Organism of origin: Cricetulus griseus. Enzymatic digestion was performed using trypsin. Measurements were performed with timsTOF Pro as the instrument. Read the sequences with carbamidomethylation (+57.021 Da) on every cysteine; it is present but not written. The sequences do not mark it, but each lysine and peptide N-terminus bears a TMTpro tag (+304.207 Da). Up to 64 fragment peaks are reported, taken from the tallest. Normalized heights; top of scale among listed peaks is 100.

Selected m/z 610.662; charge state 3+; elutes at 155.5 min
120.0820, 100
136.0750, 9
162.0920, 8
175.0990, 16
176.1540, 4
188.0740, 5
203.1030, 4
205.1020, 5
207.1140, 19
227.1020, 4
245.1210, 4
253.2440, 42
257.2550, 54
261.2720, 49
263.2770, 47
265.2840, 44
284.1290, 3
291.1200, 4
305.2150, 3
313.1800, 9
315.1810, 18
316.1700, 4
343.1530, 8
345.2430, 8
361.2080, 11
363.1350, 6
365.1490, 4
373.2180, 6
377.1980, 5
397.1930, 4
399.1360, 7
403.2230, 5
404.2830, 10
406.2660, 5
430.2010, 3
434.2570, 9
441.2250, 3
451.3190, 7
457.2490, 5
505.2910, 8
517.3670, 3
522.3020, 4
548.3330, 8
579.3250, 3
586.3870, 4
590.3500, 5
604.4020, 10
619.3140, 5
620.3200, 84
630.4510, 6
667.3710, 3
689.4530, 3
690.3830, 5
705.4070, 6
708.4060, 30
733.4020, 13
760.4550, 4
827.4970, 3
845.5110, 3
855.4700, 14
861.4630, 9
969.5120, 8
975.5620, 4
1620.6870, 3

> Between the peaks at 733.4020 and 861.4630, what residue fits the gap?
Gap 128.0610: glutamine (Q), residue mass 128.0586.

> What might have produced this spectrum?
EADIQNFVSFISR
Est. probability: 0.99

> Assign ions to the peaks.
522.3020: y4
708.4060: y6
855.4700: y7
969.5120: y8
434.2570: b1
505.2910: b2
620.3200: b3
733.4020: b4
861.4630: b5
245.1210: y2-NH3
406.2660: a1
705.4070: a4
120.0820: immonium F
305.2150: intact tag

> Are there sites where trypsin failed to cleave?
No site was missed.